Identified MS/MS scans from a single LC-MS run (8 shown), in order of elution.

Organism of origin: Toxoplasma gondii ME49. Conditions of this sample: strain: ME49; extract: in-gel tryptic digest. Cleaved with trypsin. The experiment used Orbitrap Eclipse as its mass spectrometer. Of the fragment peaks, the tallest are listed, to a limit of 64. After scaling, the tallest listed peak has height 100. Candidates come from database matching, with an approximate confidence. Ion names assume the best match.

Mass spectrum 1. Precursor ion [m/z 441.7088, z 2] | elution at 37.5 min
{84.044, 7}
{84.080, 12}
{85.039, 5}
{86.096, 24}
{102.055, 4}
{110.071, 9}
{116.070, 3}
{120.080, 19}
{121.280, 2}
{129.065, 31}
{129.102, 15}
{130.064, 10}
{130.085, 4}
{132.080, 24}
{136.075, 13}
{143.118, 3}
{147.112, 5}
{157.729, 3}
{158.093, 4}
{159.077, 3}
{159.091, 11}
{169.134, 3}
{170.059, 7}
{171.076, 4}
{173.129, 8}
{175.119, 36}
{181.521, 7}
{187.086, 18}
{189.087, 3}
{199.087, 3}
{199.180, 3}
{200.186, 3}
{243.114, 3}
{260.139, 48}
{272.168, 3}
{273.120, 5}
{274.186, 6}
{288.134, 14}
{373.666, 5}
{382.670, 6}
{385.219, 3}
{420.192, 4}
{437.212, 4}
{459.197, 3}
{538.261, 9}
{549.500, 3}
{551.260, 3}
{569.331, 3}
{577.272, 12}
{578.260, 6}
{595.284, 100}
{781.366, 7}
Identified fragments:
| m/z | ion |
|---|---|
| 175.119 | y1 +R |
| 437.212 | y3 +FD |
| 538.261 | y4 +T |
| 595.284 | y5 +G |
| 781.366 | y6 +W |
| 288.134 | b2 +TW |
| 158.093 | y1-NH3 |
| 273.120 | y2-NH3 |
| 577.272 | y5-H2O |
| 578.260 | y5-NH3 |
| 382.670 | y6-NH3(2+) |
| 260.139 | a2 |
| 159.077 | internal-GT |
| 120.080 | immonium F |
| 159.091 | immonium W |
Top hit: TWGTFDR - almost certain
Stretches of unproven order: F5-D6

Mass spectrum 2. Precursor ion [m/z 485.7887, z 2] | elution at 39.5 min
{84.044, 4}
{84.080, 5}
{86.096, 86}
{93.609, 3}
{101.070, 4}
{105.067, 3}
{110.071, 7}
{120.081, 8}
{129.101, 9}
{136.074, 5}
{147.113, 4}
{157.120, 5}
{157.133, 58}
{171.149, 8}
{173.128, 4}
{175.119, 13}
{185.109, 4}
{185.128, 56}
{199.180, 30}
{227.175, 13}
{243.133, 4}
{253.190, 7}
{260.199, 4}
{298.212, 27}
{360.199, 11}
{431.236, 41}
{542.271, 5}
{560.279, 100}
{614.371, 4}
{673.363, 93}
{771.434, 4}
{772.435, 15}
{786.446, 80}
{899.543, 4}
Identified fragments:
| m/z | ion |
|---|---|
| 175.119 | y1 +R |
| 360.199 | y3 +GQ |
| 431.236 | y4 +A |
| 560.279 | y5 +E |
| 673.363 | y6 +I |
| 786.446 | y7 +L |
| 185.128 | b2 +AL |
| 298.212 | b3 +L |
| 542.271 | y5-H2O |
| 157.133 | a2 |
| 199.180 | internal-LL-CO |
| 227.175 | internal-LL |
| 243.133 | internal-IE |
| 84.044 | immonium E-H2O |
| 86.096 | immonium L/I |
| 101.070 | immonium Q |
Top hit: ALLIEAGQR - almost certain
Stretches of unproven order: A1-L2, G7-Q8

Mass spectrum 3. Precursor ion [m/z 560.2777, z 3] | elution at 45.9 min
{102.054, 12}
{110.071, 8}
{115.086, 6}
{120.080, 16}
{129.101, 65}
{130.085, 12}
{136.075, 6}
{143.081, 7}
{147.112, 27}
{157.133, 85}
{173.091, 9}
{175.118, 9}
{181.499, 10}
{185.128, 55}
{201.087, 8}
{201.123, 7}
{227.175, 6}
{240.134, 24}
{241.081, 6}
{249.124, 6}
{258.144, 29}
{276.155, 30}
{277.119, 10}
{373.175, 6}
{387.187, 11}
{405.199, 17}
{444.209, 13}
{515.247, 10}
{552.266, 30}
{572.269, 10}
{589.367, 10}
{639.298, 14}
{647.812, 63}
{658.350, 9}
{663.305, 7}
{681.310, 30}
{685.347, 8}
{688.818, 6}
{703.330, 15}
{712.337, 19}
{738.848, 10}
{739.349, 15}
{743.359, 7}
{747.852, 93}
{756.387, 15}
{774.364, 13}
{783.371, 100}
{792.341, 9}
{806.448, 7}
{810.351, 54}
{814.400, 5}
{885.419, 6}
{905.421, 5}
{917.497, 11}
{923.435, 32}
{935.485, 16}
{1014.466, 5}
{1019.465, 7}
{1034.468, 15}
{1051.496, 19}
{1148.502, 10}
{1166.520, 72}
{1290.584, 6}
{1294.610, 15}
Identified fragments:
| m/z | ion |
|---|---|
| 147.112 | y1 +K |
| 276.155 | y2 +E |
| 405.199 | y3 +E |
| 552.266 | y4 +F |
| 681.310 | y5 +E |
| 810.351 | y6 +E |
| 923.435 | y7 +L |
| 1051.496 | y8 +Q |
| 1166.520 | y9 +D |
| 1294.610 | y10 +K |
| 647.812 | y10(2+) |
| 712.337 | y11(2+) +E |
| 747.852 | y12(2+) +A |
| 783.371 | y13(2+) +A |
| 185.128 | b2 +LA |
| 756.387 | b7 |
| 129.101 | y1-H2O |
| 130.085 | y1-NH3 |
| 258.144 | y2-H2O |
| 387.187 | y3-H2O |
| 663.305 | y5-H2O |
| 792.341 | y6-H2O |
| 905.421 | y7-H2O |
| 1034.468 | y8-NH3 |
| 1148.502 | y9-H2O |
| 639.298 | y10-NH3(2+) |
| 703.330 | y11-H2O(2+) |
| 738.848 | y12-H2O(2+) |
| 774.364 | y13-H2O(2+) |
| 157.133 | a2 |
| 115.086 | internal-AA-CO |
| 143.081 | internal-AA |
| 173.091 | internal-AE-CO |
| 201.087 | internal-AE |
| 249.124 | internal-EF-CO |
| 277.119 | internal-EF |
| 373.175 | internal-EKD |
| 444.209 | internal-AEKD |
| 102.054 | immonium E |
| 120.080 | immonium F |
| 739.349 | y12-H2O(2+) 13C |
Top hit: LAAEKDQLEEFEEK - almost certain
Stretches of unproven order: none

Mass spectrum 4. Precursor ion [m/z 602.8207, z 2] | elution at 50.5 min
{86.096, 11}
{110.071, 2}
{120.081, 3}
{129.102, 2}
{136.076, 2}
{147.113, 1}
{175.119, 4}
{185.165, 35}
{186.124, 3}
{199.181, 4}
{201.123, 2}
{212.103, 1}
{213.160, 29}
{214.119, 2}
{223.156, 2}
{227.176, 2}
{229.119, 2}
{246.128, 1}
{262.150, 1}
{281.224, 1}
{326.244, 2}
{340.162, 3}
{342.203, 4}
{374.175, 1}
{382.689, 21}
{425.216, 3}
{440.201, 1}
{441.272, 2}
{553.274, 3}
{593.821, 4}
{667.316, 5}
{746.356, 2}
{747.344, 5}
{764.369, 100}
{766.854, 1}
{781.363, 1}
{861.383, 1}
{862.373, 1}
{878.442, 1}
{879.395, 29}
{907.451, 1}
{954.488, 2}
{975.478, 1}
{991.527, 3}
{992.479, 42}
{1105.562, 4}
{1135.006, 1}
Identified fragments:
| m/z | ion |
|---|---|
| 175.119 | y1 +R |
| 262.150 | y2 +S |
| 425.216 | y3 +Y |
| 553.274 | y4 +Q |
| 667.316 | y5 +N |
| 764.369 | y6 +P |
| 382.689 | y6(2+) |
| 879.395 | y7 +D |
| 440.201 | y7(2+) |
| 992.479 | y8 +L |
| 1105.562 | y9 +L |
| 213.160 | b2 +VL |
| 326.244 | b3 +L |
| 441.272 | b4 +D |
| 746.356 | y6-H2O |
| 747.344 | y6-NH3 |
| 374.175 | y6-NH3(2+) |
| 861.383 | y7-H2O |
| 862.373 | y7-NH3 |
| 185.165 | a2 |
| 593.821 | precursor-H2O(2+) |
| 199.181 | internal-LL-CO |
| 201.123 | internal-LD-CO |
| 212.103 | internal-PN |
| 227.176 | internal-LL |
| 229.119 | internal-LD |
| 340.162 | internal-PNQ |
| 342.203 | internal-LLD |
| 86.096 | immonium L/I |
| 136.076 | immonium Y |
Top hit: VLLDPNQYSR - almost certain
Stretches of unproven order: none

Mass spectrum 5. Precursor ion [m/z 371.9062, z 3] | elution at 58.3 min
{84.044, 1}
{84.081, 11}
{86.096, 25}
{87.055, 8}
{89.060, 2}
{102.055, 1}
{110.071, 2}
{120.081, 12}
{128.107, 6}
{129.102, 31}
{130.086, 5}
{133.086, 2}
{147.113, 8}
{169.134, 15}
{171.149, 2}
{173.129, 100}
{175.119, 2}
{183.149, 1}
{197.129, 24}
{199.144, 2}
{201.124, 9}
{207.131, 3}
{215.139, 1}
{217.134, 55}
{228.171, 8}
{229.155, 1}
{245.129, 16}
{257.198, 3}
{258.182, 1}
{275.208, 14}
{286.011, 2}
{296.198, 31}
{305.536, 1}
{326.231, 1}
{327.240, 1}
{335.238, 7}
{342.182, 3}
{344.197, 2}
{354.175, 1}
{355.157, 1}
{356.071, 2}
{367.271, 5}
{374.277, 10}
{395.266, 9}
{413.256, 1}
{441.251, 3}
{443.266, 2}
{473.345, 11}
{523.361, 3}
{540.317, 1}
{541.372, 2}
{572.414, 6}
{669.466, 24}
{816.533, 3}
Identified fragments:
| m/z | ion |
|---|---|
| 147.113 | y1 +K |
| 275.208 | y2 +K |
| 374.277 | y3 +V |
| 473.345 | y4 +V |
| 572.414 | y5 +V |
| 669.466 | y6 +P |
| 335.238 | y6(2+) |
| 816.533 | y7 +F |
| 201.124 | b2 +SL |
| 129.102 | y1-H2O |
| 130.086 | y1-NH3 |
| 257.198 | y2-H2O |
| 258.182 | y2-NH3 |
| 173.129 | a2 |
| 169.134 | internal-PV-CO |
| 171.149 | internal-VV-CO |
| 197.129 | internal-PV |
| 199.144 | internal-VV |
| 217.134 | internal-PF-CO |
| 228.171 | internal-VK |
| 245.129 | internal-PF |
| 296.198 | internal-PVV |
| 327.240 | internal-VVK |
| 342.182 | internal-PFP |
| 344.197 | internal-FPV |
| 395.266 | internal-PVVV |
| 441.251 | internal-PFPV |
| 443.266 | internal-FPVV |
| 523.361 | internal-PVVVK |
| 540.317 | internal-PFPVV |
| 84.081 | immonium K-NH3 |
| 86.096 | immonium L/I |
| 120.081 | immonium F |
Top hit: SLPFPVVVKK - almost certain
Stretches of unproven order: S1-L2

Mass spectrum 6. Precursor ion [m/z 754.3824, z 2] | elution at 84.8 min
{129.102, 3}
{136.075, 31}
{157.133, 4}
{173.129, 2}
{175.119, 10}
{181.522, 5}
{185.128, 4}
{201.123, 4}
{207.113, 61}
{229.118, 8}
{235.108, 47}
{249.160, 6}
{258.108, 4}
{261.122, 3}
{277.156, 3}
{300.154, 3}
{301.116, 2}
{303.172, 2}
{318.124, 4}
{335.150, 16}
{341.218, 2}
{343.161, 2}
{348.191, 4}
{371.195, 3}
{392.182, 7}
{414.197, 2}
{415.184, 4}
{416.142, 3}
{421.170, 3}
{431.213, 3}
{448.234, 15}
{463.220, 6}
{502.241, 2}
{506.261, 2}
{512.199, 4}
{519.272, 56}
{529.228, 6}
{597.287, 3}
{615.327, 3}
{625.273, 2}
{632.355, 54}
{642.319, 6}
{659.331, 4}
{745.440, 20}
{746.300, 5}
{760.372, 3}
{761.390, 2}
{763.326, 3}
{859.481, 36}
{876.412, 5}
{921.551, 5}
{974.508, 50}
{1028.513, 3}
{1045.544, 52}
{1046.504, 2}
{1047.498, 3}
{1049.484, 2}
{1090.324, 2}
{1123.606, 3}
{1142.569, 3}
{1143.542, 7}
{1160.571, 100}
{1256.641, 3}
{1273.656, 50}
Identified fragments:
| m/z | ion |
|---|---|
| 175.119 | y1 +R |
| 335.150 | y2 +C(cam) |
| 448.234 | y3 +L |
| 519.272 | y4 +A |
| 632.355 | y5 +I |
| 745.440 | y6 +L |
| 859.481 | y7 +N |
| 974.508 | y8 +D |
| 1045.544 | y9 +A |
| 1160.571 | y10 +D |
| 1273.656 | y11 +L |
| 235.108 | b2 +AY |
| 348.191 | b3 +L |
| 463.220 | b4 +D |
| 763.326 | b7 +ADN |
| 876.412 | b8 +L |
| 318.124 | y2-NH3 |
| 502.241 | y4-NH3 |
| 615.327 | y5-NH3 |
| 1028.513 | y9-NH3 |
| 1142.569 | y10-H2O |
| 1143.542 | y10-NH3 |
| 1256.641 | y11-NH3 |
| 746.300 | b7-NH3 |
| 207.113 | a2 |
| 157.133 | internal-IA-CO |
| 185.128 | internal-IA |
| 201.123 | internal-LD-CO |
| 229.118 | internal-LD |
| 249.160 | internal-YL-CO |
| 277.156 | internal-YL |
| 300.154 | internal-LDA |
| 301.116 | internal-ADN |
| 341.218 | internal-NLI |
| 343.161 | internal-DNL |
| 392.182 | internal-YLD |
| 414.197 | internal-ADNL |
| 415.184 | internal-LDAD |
| 416.142 | internal-DADN |
| 136.075 | immonium Y |
Top hit: AYLDADNLIALC(cam)R - almost certain
Stretches of unproven order: A1-Y2

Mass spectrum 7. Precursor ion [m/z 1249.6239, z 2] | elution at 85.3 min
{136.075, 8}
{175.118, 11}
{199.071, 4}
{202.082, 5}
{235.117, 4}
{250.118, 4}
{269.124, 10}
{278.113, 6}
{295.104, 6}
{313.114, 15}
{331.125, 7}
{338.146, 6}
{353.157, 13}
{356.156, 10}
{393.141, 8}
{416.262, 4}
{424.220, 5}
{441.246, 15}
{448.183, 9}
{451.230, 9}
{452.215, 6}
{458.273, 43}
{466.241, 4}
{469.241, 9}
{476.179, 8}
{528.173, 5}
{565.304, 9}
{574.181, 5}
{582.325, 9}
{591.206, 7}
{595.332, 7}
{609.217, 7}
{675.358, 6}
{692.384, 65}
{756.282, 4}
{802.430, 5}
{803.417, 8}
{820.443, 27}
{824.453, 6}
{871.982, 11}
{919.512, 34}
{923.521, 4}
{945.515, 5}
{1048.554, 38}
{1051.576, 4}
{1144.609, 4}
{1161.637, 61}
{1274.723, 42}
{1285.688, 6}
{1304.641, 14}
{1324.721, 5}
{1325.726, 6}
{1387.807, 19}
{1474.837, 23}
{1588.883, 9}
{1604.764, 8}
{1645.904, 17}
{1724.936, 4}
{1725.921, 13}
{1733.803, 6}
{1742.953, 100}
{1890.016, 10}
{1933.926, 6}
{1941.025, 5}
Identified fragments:
| m/z | ion |
|---|---|
| 175.118 | y1 +R |
| 458.273 | y4 +PSV |
| 595.332 | y5 +H |
| 692.384 | y6 +P |
| 820.443 | y7 +Q |
| 919.512 | y8 +V |
| 1048.554 | y9 +E |
| 1161.637 | y10 +L |
| 1274.723 | y11 +I |
| 1387.807 | y12 +L |
| 1474.837 | y13 +S |
| 1588.883 | y14 +N |
| 1645.904 | y15 +G |
| 1742.953 | y16 +P |
| 871.982 | y16(2+) |
| 1890.016 | y17 +F |
| 945.515 | y17(2+) |
| 331.125 | b3 +ESN |
| 609.217 | b5 +YD |
| 756.282 | b6 +F |
| 441.246 | y4-NH3 |
| 675.358 | y6-NH3 |
| 802.430 | y7-H2O |
| 803.417 | y7-NH3 |
| 1144.609 | y10-NH3 |
| 1724.936 | y16-H2O |
| 1725.921 | y16-NH3 |
| 199.071 | b2-H2O |
| 313.114 | b3-H2O |
| 476.179 | b4-H2O |
| 591.206 | b5-H2O |
| 202.082 | internal-SN |
| 235.117 | internal-PH |
| 250.118 | internal-NY-CO |
| 269.124 | internal-PGN |
| 278.113 | internal-NY |
| 356.156 | internal-PGNS |
| 393.141 | internal-NYD |
| 469.241 | internal-PGNSL |
| 582.325 | internal-PGNSLI |
| 136.075 | immonium Y |
Top hit: ESNYDFPGNSLILEVQPHPSVR - almost certain
Stretches of unproven order: E1-N3, Y4-D5, P19-V21

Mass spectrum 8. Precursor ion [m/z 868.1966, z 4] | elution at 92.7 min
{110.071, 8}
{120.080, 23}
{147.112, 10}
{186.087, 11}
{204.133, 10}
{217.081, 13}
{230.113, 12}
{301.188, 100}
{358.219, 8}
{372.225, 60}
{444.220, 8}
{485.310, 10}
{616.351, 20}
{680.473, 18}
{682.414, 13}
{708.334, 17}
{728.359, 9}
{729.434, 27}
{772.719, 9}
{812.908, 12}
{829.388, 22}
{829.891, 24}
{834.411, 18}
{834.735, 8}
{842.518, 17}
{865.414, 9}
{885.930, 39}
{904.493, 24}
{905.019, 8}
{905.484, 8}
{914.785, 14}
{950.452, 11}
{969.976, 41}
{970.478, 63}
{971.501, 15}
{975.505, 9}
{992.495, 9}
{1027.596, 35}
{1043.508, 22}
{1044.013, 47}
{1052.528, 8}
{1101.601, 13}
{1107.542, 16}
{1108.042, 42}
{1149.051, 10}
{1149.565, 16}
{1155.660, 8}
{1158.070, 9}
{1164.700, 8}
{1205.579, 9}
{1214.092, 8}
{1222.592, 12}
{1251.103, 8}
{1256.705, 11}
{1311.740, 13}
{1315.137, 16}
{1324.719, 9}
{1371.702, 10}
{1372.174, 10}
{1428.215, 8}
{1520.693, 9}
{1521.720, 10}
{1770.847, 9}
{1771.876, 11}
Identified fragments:
| m/z | ion |
|---|---|
| 147.112 | y1 +K |
| 204.133 | y2 +G |
| 301.188 | y3 +P |
| 372.225 | y4 +A |
| 485.310 | y5 +I |
| 616.351 | y6 +M |
| 729.434 | y7 +L |
| 842.518 | y8 +L |
| 1027.596 | y10 +GQ |
| 1155.660 | y11 +Q |
| 1256.705 | y12 +T |
| 217.081 | b2 +SE |
| 708.334 | b7 |
| 1520.693 | b14 |
| 829.388 | b15(2+) +H |
| 1770.847 | b16 +L |
| 885.930 | b16(2+) |
| 969.976 | b18(2+) +PA |
| 1043.508 | b19(2+) +F |
| 1107.542 | b20(2+) +Q |
| 1158.070 | b21(2+) +T |
| 1149.051 | b21-H2O(2+) |
| 186.087 | internal-QG |
| 230.113 | internal-QT |
| 358.219 | internal-LLM |
| 110.071 | immonium H |
| 120.080 | immonium F |
| 829.891 | b15(2+) 13C |
| 970.478 | b18(2+) 13C |
| 1044.013 | b19(2+) 13C |
Top hit: SEVPHGTPVEC(cam)EVVHLPAFQTQGQLLMIAPGK - almost certain
Stretches of unproven order: S1-E2, V3-T7, P8-V14, P17-A18, G23-Q24